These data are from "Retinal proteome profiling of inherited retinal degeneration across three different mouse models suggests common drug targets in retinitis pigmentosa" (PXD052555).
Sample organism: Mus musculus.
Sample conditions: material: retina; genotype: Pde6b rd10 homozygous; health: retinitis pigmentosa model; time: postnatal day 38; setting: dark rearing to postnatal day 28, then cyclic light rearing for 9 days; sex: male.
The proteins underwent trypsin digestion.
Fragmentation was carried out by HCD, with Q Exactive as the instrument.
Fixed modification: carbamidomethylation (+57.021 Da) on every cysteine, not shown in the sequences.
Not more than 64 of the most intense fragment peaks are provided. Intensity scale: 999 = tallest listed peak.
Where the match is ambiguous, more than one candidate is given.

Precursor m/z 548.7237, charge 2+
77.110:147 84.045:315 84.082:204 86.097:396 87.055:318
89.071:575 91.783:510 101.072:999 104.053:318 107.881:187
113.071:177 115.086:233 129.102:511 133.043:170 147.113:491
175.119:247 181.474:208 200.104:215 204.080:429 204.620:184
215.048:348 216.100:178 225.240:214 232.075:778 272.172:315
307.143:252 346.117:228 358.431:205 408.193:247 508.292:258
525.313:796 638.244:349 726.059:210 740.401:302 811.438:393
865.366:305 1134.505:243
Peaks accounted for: immonium K-17 84.082; immonium L/I 86.097; immonium N 87.055; y1-18 129.102; immonium C(cam) 133.043; y1 147.113; a2 204.080; b2 232.075; y2 307.143; b3 346.117; y3 408.193; y5 638.244; y7 865.366
Top hit: ACNLDDTCK
Certainty: confident
Monoisotopic mass: 1095.4325 Da
Error: +0.3 ppm
Intensity explained: 38%
Cleavages seen: 6 of 8
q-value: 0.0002
Protein match: GDNF family receptor alpha-1 (Gfra1, P97785)
Position in protein: 160-168
Species: Mus musculus
Observed mass: 1095.433 Da